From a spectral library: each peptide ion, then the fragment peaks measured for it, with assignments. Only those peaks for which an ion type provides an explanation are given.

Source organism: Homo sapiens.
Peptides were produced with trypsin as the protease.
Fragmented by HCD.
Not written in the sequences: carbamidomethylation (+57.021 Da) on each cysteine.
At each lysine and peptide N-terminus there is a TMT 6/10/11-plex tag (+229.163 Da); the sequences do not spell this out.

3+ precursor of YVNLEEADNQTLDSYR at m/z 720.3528
136.0758 [1445] immonium Y
158.0927 [844] y1-17
175.1191 [3789] y1
229.1184 [536] int LD
230.0772 [620] int DN
230.1703 [2478] intact tag
241.0820 [720] int EE-18
243.1345 [493] int LE
259.0926 [630] int EE
321.1561 [656] y2-17
338.1827 [817] y2
365.2387 [906] a1
393.2335 [2957] b1
425.2143 [4080] y3
464.3062 [575] a2
492.3019 [3113] b2
540.2416 [2059] y4
578.3530 [645] a3
606.3456 [10000] b3
653.3268 [2064] y5
754.3727 [2542] y6
820.4769 [545] a5
848.4729 [3367] b5
865.4106 [737] y7-17
882.4295 [668] y7
977.5135 [1494] b6
996.4754 [1090] y8
1111.5034 [715] y9
1112.5031 [850] y9 M+1
Conf.: very high